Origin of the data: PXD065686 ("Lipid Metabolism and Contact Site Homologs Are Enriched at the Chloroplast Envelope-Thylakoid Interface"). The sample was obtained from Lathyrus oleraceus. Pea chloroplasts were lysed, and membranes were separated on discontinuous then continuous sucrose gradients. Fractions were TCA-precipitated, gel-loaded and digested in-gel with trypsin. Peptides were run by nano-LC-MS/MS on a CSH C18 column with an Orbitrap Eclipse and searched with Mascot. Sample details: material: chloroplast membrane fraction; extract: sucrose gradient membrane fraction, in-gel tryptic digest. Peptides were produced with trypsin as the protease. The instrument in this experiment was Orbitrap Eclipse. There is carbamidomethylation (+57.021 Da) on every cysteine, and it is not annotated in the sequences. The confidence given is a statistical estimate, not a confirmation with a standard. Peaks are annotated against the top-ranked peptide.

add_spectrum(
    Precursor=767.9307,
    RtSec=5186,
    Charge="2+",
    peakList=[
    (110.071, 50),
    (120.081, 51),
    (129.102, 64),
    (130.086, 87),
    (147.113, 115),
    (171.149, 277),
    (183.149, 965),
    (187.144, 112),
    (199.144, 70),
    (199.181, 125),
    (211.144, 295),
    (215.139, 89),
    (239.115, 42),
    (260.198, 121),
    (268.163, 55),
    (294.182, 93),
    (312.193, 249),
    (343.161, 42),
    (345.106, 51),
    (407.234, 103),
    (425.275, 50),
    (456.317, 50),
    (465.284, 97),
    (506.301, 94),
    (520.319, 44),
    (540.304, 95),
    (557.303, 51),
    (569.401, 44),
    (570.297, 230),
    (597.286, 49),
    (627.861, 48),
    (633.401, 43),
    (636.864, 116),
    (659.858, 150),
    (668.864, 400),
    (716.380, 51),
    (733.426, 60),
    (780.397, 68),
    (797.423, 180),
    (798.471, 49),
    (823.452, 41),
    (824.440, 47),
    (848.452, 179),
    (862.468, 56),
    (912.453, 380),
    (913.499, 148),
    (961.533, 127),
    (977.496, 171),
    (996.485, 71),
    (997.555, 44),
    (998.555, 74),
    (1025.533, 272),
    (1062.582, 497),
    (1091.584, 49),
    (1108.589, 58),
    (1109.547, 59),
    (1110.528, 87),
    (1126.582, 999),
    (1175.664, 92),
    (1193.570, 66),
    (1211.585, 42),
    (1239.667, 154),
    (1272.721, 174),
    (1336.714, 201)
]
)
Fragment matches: y(1) +K 147.11, y(2) +L 260.20, y(3) +M(ox) 407.23, y(4) +Y 570.30, y(6) +QV 797.42, y(7) +D 912.45, y(8) +L 1025.53, y(9) +T 1126.58, y(10) +I 1239.67, y(11) +P 1336.71, y(11)^2 668.86, b(2) +VV 199.14, y(1)-H2O 129.10, y(1)-NH3 130.09, y(4)-CH4SO 506.30, y(6)-CH4SO 733.43, y(6)-NH3 780.40, y(7)-CH4SO 848.45, y(8)-CH4SO 961.53, y(9)-CH4SO 1062.58, y(9)-NH3 1109.55, y(10)-CH4SO 1175.66, y(11)-CH4SO 1272.72, y(11)-CH4SO^2 636.86, y(11)-H2O^2 659.86, a(2) 171.15, internal-PI-CO 183.15, internal-IT-CO 187.14, internal-PI 211.14, internal-IT 215.14, internal-PIT-H2O 294.18, internal-PIT 312.19, internal-DQV 343.16, internal-PITL 425.28, internal-PITLD 540.30
Sequences that fit:
1) VVPITLDQVYM(ox)LK (very strong, 99%)
Formula: C71H119N15O20S | Monoisotopic mass: 1533.8477 Da | Precursor error: -0.5 ppm | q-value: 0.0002 | Residues the ladder does not order: Q8-V9